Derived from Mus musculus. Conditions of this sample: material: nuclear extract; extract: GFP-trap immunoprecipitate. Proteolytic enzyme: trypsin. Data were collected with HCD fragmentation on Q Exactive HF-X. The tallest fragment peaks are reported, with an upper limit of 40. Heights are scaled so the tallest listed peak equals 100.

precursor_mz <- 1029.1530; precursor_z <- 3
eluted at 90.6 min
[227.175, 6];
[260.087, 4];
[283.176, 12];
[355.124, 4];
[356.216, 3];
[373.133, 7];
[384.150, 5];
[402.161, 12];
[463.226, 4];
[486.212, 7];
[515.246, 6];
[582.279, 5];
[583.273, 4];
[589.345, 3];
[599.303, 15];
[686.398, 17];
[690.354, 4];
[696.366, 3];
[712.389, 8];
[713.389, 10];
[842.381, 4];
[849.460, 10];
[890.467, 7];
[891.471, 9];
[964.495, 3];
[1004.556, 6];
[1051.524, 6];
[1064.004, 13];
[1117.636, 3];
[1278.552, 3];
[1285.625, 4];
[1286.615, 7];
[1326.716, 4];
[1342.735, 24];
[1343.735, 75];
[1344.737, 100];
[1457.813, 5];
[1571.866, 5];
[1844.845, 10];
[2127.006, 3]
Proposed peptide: SGDAAIVDMVPGKPMCVESFSDYPPLGRF
Reliability: good
Mods: none; Elemental formula: C137H209N33O42S3; Matched intensity: 25%; Taxon: Mus musculus; Residues whose order the peaks leave open: S1-D3, V7-V10, P11-K13, P14-E18, S19-F20, P25-F29
Annotation:
[227.175, 6] <n/a>;
[260.087, 4] <b3>;
[283.176, 12] <internal PGK>;
[355.124, 4] <n/a>;
[356.216, 3] <n/a>;
[373.133, 7] <n/a>;
[384.150, 5] <b5-H2O>;
[402.161, 12] <b5>;
[463.226, 4] <n/a>;
[486.212, 7] <n/a>;
[515.246, 6] <b6>;
[582.279, 5] <n/a>;
[583.273, 4] <n/a>;
[589.345, 3] <y5>;
[599.303, 15] <n/a>;
[686.398, 17] <y6>;
[690.354, 4] <n/a>;
[696.366, 3] <n/a>;
[712.389, 8] <n/a>;
[713.389, 10] <n/a>;
[842.381, 4] <n/a>;
[849.460, 10] <y7>;
[890.467, 7] <n/a>;
[891.471, 9] <n/a>;
[964.495, 3] <y8>;
[1004.556, 6] <n/a>;
[1051.524, 6] <y9>;
[1064.004, 13] <y19++>;
[1117.636, 3] <n/a>;
[1278.552, 3] <n/a>;
[1285.625, 4] <y11>;
[1286.615, 7] <n/a>;
[1326.716, 4] <n/a>;
[1342.735, 24] <n/a>;
[1343.735, 75] <n/a>;
[1344.737, 100] <n/a>;
[1457.813, 5] <n/a>;
[1571.866, 5] <n/a>;
[1844.845, 10] <y16>;
[2127.006, 3] <y19>